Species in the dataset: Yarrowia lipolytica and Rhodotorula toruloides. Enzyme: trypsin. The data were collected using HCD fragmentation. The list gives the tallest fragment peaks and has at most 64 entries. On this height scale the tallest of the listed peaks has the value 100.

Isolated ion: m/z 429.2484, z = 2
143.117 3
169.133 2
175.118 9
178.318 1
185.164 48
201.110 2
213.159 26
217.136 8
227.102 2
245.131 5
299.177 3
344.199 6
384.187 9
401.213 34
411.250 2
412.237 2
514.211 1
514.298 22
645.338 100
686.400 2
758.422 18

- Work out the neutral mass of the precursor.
  With 1.00728 as the proton mass, (m/z − 1.00728) × 2 = 856.482 Da.

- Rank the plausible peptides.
    VLMIPER [0.99]

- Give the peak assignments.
  175.118: y1 +R
401.213: y3 +PE
514.298: y4 +I
645.338: y5 +M
758.422: y6 +L
213.159: b2 +VL
344.199: b3 +M
384.187: y3-NH3
185.164: a2
217.136: internal LM-CO
227.102: internal PE
245.131: internal LM

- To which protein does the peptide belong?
  Glutamate dehydrogenase (RHTO0S_01e13784g, A0A061AG18, Rhodotorula toruloides), residues 41 to 47; the same sequence is also encoded elsewhere (other genes: 3).

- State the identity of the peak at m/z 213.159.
  The ion b2 gives the peak at m/z 213.159; it corresponds to the first 2 residues (VL), charge 1+.

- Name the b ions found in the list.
  b2 and b3.

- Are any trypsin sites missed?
  None present.